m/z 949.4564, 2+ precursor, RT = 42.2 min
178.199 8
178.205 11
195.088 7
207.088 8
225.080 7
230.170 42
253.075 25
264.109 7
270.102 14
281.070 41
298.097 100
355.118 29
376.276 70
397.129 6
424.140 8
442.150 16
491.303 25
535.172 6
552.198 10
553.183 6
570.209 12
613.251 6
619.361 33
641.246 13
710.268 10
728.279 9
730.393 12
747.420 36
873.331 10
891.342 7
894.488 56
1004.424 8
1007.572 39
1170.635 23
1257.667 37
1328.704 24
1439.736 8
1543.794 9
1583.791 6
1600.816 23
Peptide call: C[Carbamidomethyl]HGSQASYLFQQDK[TMT6plex] 99%
PTMs: carbamidomethylation on C1 and a TMT 6/10/11-plex tag on K14
Error: -0.5 ppm
Intensity explained: 86%
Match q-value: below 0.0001
Residues the ladder does not order: C1-H2
Assignments:
178.199 8 (?)
178.205 11 (?)
195.088 7 (int. HG)
207.088 8 (?)
225.080 7 (?)
230.170 42 (cleaved tag)
253.075 25 (?)
264.109 7 (?)
270.102 14 (a2)
281.070 41 (?)
298.097 100 (b2)
355.118 29 (b3)
376.276 70 (y1)
397.129 6 (?)
424.140 8 (b4-H2O)
442.150 16 (b4)
491.303 25 (y2)
535.172 6 (?)
552.198 10 (b5-H2O)
553.183 6 (b5-NH3)
570.209 12 (b5)
613.251 6 (a6)
619.361 33 (y3)
641.246 13 (b6)
710.268 10 (b7-H2O)
728.279 9 (b7)
730.393 12 (y4-NH3)
747.420 36 (y4)
873.331 10 (b8-H2O)
891.342 7 (b8)
894.488 56 (y5)
1004.424 8 (b9)
1007.572 39 (y6)
1170.635 23 (y7)
1257.667 37 (y8)
1328.704 24 (y9)
1439.736 8 (y10-NH3)
1543.794 9 (y11)
1583.791 6 (y12-NH3)
1600.816 23 (y12)

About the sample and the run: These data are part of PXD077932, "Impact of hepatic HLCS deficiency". This one is from Mus musculus. The sample: run type: fraction series; material: liver; genotype: Hlcs floxed; time: 24 h fasted; tmt mix: eGFP-injected control and iCre-injected Hlcs liver knockout; fraction: 16. Enzyme used for proteolysis: trypsin. Instrument used: Orbitrap Fusion Lumos. Fragmentation used: HCD.